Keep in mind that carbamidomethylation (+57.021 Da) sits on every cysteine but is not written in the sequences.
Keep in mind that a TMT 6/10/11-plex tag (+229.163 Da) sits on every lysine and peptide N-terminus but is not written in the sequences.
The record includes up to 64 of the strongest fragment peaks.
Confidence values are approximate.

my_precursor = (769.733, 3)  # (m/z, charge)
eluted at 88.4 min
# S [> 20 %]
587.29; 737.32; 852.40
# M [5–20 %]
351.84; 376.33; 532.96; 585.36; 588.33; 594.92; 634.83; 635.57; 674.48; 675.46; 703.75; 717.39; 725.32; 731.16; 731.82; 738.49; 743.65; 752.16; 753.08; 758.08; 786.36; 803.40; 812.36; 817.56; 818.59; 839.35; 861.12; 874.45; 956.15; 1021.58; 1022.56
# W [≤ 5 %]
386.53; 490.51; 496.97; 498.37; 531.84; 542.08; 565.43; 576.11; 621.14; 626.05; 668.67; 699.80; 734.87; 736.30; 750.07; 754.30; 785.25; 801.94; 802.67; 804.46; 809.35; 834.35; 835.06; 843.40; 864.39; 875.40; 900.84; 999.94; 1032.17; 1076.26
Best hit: KDSGSS[+79.9663]SVFAESPGGK, probability 50%; or KDSGS[+79.9663]SSVFAESPGGK, probability 25%; or KDS[+79.9663]GSSSVFAESPGGK, probability 15%; or KDSGSSS[+79.9663]VFAESPGGK, probability 10%
Taxon: Mus musculus
Measured neutral mass: 2306.177 Da
Matched peaks (first sequence):
376.33 → y1
587.29 → y4
588.33 → y4 isotope
674.48 → y5 or a2
703.75 → b10-H3PO4(2+)
717.39 → b9(2+)
731.16 → y12(2+)
737.32 → parent-H3PO4(3+)
753.08 → b10(2+)
803.40 → y6 or y14(2+)
812.36 → b12-H3PO4(2+) or y15-H3PO4(2+)
817.56 → b11(2+)
861.12 → b12(2+) or y15(2+)
874.45 → y7
875.40 → y7 isotope
1021.58 → y8

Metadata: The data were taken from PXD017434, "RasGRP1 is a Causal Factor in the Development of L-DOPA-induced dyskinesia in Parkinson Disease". In terms of species, the sample is from Mus musculus. Recorded for this sample: material: striatum; treatment: L-DOPA; extract: phosphopeptide enrichment (Fe-NTA). Digested with trypsin. Precursors were fragmented using CID; instrument: Orbitrap Fusion. Fragment masses are of low resolution, good to about 0.5 m/z.